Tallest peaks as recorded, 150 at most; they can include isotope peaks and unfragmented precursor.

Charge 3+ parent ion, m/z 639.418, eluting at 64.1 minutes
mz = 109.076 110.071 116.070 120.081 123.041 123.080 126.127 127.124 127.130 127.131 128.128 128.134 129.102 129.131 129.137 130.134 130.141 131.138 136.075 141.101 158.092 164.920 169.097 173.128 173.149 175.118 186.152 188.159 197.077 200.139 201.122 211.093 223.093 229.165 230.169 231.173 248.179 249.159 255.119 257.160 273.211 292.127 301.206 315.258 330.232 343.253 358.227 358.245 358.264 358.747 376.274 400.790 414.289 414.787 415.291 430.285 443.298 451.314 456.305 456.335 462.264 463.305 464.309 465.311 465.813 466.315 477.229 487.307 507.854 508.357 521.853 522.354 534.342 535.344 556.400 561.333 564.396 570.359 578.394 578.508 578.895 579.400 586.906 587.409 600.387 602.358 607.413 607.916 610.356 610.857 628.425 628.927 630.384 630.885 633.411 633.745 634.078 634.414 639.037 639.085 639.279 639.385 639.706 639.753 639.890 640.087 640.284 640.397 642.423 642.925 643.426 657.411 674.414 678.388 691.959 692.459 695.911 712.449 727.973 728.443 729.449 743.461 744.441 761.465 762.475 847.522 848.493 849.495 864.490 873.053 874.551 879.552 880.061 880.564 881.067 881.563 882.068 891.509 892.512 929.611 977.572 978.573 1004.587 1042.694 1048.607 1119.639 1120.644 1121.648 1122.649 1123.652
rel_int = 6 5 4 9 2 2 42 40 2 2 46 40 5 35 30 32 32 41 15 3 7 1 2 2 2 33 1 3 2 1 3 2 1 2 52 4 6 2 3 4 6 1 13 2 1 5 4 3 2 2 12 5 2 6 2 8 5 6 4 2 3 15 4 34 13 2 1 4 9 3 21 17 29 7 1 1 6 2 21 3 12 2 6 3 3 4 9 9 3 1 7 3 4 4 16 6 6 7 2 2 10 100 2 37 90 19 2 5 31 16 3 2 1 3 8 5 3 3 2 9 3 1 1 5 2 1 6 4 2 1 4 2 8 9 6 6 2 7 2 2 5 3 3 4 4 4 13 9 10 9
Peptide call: [TMT6plex]-QK[TMT6plex]LTLLQVASK[TMT6plex]
Conf.: almost certain, 99%
Formula: C79[13C]12H161N18[15N]3O22
Calculated mass: 1915.2439 Da
Share of listed intensity explained: 51%
Bonds covered: 10 of 10
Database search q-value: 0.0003
Protein: Chromosome-associated kinesin KIF4 (Kif4, P33174)
Protein positions: 993-1003
Organism: Mus musculus
Precursor neutral mass: 1915.232 Da
Order not fixed by the main ion series: none
Identified fragments: 126.127 = reporter ion; 127.124 = reporter ion; 127.130 = reporter ion; 127.131 = reporter ion; 128.128 = reporter ion; 128.134 = reporter ion; 129.131 = reporter ion; 129.137 = reporter ion; 130.134 = reporter ion; 130.141 = reporter ion; 131.138 = reporter ion; 230.169 = cleaved tag; 231.173 = cleaved tag M+1; 330.232 = a1; 358.227 = b1; 358.245 = b2 2+; 358.264 = y1-H2O; 358.747 = b2 2+ M+1; 376.274 = y1; 414.787 = b3 2+; 415.291 = b3 2+ M+1; 456.305 = b4-H2O 2+; 463.305 = y2; 464.309 = y2 M+1; 465.311 = b4 2+; 465.813 = b4 2+ M+1; 466.315 = b4 2+ M+2; 521.853 = b5 2+; 522.354 = b5 2+ M+1; 534.342 = y3; 535.344 = y3 M+1; 578.394 = b6 2+; 578.895 = b6 2+ M+1; 579.400 = b6 2+ M+2; 633.411 = y4; 634.414 = y4 M+1; 642.423 = b7 2+; 642.925 = b7 2+ M+1; 643.426 = b7 2+ M+2; 691.959 = b8 2+; 692.459 = b8 2+ M+1; 743.461 = y5-H2O; 744.441 = y5-NH3; 761.465 = y5; 762.475 = y5 M+1; 874.551 = y6; 929.611 = b4; 1042.694 = b5

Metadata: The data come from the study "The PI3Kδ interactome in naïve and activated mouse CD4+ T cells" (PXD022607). Derived from Mus musculus. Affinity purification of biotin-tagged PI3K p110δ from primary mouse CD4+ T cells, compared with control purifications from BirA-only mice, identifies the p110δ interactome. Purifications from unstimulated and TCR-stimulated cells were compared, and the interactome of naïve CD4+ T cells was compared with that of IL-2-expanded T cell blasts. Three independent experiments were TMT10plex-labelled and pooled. Recorded for this sample: material: CD4+ T cell blasts; extract: streptavidin affinity purification; mixed: p110δ-AviTag vs control pull-down, unstimulated vs TCR-stimulated. Protease used: trypsin. MS instrument: Q Exactive Plus | fragmentation: HCD.